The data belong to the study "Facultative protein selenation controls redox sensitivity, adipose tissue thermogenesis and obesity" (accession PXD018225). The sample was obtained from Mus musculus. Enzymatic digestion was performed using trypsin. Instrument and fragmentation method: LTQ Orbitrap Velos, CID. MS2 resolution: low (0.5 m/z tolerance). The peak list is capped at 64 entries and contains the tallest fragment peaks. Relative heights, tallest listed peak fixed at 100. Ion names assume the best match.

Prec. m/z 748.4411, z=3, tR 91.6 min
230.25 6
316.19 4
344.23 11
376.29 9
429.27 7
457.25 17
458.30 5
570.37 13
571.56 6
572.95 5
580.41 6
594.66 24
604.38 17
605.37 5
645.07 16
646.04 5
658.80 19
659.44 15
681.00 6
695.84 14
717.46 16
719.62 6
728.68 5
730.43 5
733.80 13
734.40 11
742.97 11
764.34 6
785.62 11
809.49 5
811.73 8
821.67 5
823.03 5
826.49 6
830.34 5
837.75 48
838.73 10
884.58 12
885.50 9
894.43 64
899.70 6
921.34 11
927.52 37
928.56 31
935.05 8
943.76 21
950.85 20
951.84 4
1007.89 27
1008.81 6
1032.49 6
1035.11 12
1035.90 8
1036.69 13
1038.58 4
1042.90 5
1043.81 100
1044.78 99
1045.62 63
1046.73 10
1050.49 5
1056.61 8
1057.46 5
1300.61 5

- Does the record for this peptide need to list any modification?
  Yes, list a TMT 6/10/11-plex tag on the N-terminus, N-ethylmaleimide on C14 and a TMT 6/10/11-plex tag on K15.

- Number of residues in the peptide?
  15 amino acid residues.

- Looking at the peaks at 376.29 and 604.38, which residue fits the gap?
  A residue mass of 228.06, that of cysteine (C) with N-ethylmaleimide, matches the observed gap of 228.09.

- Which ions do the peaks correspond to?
  376.29	y1+
604.38	y2+
717.46	y3+
927.52	y5+
1056.61	y6+
837.75	y12++
894.43	y13++
950.85	y14++
344.23	b1+
457.25	b2+
570.37	b3+
785.62	b6+
884.58	b7+
594.66	b9++
658.80	b10++
1038.58	y6-H2O+
316.19	a1+
429.27	a2+
458.30	b2+ M+1
571.56	b3+ M+1
605.37	y2+ M+1
1057.46	y6+ M+1

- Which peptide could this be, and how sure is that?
  [TMT6plex]-NILGGTVFREPIIC[Nethylmaleimide]K[TMT6plex]
Confidence: secure